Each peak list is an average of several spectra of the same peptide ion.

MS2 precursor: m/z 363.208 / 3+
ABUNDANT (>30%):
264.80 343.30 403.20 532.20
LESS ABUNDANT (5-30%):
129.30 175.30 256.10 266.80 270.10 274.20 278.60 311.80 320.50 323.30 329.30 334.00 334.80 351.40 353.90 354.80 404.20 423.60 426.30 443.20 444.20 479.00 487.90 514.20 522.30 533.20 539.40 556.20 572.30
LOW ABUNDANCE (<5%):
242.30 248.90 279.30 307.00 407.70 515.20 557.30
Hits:
#1 LKSNIEEVR: 0.99
Mods: none | Theoretical neutral mass: 1086.6033 Da | Matched intensity: 63% | Bond coverage: 7 of 8 | From protein: Glutamine--fructose-6-phosphate aminotransferase [isomerizing] (glmS, P17169) | Location: 530-538 | Species: Escherichia coli
Annotated peaks: y2+ = 274.20, y3+ = 403.20, y4+ = 532.20, y4++ = 266.80, y5++ = 323.30, y7++ = 423.60, y8++ = 487.90, b2+ = 242.30, b3+ = 329.30, b4+ = 443.20, b5+ = 556.20, b5++ = 278.60, b6++ = 343.30, b7++ = 407.70, y4-H2O+ = 514.20, y3+ iso1 = 404.20, y4+ iso1 = 533.20, b5+ iso1 = 557.30

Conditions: The sample analysed here came from Escherichia coli. Fragmentation technique: CID. The fragment scans are low resolution (about ±0.5 m/z).